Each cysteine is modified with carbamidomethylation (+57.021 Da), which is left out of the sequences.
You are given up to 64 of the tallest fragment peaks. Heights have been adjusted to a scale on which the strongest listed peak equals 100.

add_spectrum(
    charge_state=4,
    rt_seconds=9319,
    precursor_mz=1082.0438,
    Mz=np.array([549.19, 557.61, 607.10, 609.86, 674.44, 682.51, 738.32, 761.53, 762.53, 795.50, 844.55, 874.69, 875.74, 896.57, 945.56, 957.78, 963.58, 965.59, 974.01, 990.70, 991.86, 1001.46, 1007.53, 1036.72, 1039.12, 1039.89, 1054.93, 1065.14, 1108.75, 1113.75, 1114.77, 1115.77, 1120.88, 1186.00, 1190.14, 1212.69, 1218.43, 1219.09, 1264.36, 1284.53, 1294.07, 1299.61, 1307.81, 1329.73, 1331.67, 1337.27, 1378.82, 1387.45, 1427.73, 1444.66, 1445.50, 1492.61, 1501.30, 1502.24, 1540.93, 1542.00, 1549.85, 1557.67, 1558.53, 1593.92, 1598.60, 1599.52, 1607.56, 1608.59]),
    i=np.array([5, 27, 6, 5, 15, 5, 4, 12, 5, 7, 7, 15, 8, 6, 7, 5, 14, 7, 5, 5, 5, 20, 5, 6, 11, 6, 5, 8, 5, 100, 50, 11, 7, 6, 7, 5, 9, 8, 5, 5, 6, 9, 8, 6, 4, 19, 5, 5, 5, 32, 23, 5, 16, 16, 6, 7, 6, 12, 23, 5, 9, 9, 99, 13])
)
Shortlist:
* DSFGMVTNLFTDVITNEELLEKDCDILVPAAISNQITAK [90%]
PTMs: only the fixed ones; Molecular formula: C189H306N46O65S2; Calculated mass: 4324.1495 Da; Mass error: -0.8 ppm; Intensity explained: 49%; Cleavages seen: 11 of 38; Protein match: Catabolic NAD-specific glutamate dehydrogenase RocG (rocG, P39633); Location: 273-311; Measured neutral mass: 4324.146 Da; Residues whose order the peaks leave open: D1-T7, N8-L9, T11-V13, T15-L27, P29-A30, N34-K39
Fragment matches: 1113.75: y11 | 1607.56: y29++ | 1114.77: y11 M+1 | 557.61: y11++ | 674.44: y6 | 874.69: y8 | 1557.67: b27++ | 761.53: y7 | 1307.81: y13-H2O | 875.74: y8 M+1 | 945.56: y9 | 1542.00: b14 M+1 | 965.59: b9 | 1540.93: b14 | 607.10: y12++ | 1427.73: b13 | 762.53: y7 M+1 | 738.32: b7

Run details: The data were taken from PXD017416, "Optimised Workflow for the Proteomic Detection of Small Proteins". Derived from Bacillus subtilis subsp. subtilis str. 168. Conditions of this sample: strain: 168 trp+; material: cells; extract: trypsin digest; method: LTQ Orbitrap Elite, CID. For digestion, trypsin was used. Acquired with CID fragmentation. Fragments were measured at unit resolution, so match them within 0.5 m/z.